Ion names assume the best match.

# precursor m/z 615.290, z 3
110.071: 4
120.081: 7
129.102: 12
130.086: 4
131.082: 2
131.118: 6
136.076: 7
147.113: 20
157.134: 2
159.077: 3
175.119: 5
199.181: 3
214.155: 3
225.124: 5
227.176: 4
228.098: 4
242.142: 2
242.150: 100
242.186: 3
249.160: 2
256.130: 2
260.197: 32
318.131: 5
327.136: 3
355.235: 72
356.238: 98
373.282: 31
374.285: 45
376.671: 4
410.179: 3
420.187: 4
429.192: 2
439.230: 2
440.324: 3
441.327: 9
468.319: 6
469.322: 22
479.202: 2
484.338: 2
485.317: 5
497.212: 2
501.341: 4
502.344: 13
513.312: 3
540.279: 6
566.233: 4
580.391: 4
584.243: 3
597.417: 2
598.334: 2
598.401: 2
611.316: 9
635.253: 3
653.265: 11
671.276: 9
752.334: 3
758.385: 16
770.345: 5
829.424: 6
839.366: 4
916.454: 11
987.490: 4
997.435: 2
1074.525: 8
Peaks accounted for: 110.071 (Imm-H), 120.081 (Imm-F), 136.076 (Imm-Y), 175.119 (y1), 327.136 (b8-H2O 2+), 376.671 (b9-H2O 2+), 410.179 (b5), 420.187 (b10-H2O 2+), 429.192 (b10 2+), 439.230 (y3), 479.202 (b6-H2O), 497.212 (b6), 540.279 (y4), 566.233 (b7-H2O), 584.243 (b7), 611.316 (y5), 653.265 (b8-H2O), 671.276 (b8), 752.334 (b9-H2O), 758.385 (y6), 770.345 (b9), 829.424 (y7), 839.366 (b10-H2O), 916.454 (y8), 987.490 (y9), 997.435 (b12-H2O), 1074.525 (y10)
Proposed peptide: HGGSASSSVSASAFATTYR
Assignment confidence: near certain, 99%
Next best: none
Monoisotopic mass: 1842.8497 Da
Matched intensity: 21%
Bond coverage: 13 of 18
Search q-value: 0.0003
Observed mass: 1842.848 Da

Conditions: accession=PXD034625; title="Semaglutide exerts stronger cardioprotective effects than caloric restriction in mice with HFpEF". The sample was obtained from Mus musculus. Sample details: material: blood plasma. Proteins were subjected to digestion with trypsin. Note that fragmentation was by HCD.